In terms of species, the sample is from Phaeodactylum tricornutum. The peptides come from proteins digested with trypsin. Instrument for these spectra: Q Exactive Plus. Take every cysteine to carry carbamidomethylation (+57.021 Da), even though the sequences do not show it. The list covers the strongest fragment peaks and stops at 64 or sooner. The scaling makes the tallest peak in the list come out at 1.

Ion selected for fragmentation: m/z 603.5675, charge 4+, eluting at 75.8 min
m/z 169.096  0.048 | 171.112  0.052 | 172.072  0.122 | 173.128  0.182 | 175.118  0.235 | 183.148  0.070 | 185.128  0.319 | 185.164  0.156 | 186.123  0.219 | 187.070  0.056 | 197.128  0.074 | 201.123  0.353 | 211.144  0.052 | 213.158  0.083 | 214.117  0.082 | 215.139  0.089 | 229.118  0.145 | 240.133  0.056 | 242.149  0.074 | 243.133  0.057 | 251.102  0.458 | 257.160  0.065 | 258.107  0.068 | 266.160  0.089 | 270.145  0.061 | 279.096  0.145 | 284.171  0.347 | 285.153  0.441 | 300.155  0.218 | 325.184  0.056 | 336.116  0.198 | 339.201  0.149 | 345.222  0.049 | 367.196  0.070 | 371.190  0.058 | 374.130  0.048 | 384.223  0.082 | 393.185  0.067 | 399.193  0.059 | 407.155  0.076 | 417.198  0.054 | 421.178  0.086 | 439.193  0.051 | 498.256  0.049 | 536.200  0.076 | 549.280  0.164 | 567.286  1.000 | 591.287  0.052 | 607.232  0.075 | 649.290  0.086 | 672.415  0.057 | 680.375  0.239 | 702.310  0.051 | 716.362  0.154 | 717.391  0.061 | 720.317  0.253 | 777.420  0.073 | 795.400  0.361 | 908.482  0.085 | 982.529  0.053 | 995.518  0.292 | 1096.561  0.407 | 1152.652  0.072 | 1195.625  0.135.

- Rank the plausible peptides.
  AIDYGAEIVNGLVTSIDIPADHK
Estimated probability: 0.99

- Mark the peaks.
  169.096 int PA; 171.112 int GL; 172.072 int NG; 173.128 int VT-CO; 183.148 int IP-CO; 185.128 b2; 185.164 int IV-CO; 186.123 int VN-CO; 187.070 int AD; 201.123 int VT; 211.144 int IP; 213.158 int IV; 214.117 int VN; 215.139 int EI-CO; 229.118 int ID; 243.133 int EI; 251.102 int DY-CO; 258.107 int GAE; 266.160 y2-H2O; 279.096 int DY; 284.171 y2; 285.153 int NGL; 300.155 b3; 336.116 int DYG; 371.190 int GAEI; 384.223 int IVNG; 399.193 y3; 407.155 int DYGA; 417.198 int TSID; 498.256 y9++; 549.280 y5-H2O; 567.286 y5; 680.375 y6; 702.310 b7-H2O; 720.317 b7; 795.400 y7; 908.482 y8; 995.518 y9; 1096.561 y10; 1195.625 y11

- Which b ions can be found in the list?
  b2, b3 and b7.

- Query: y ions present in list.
  y2, y3, y5, y6, y7, y8, y9, y10 and y11.

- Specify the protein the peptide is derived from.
  Geranylgeranyl diphosphate reductase, chloroplastic (PTTT1_LOCUS1495, A0A8J9T4A5), residues 42 to 64.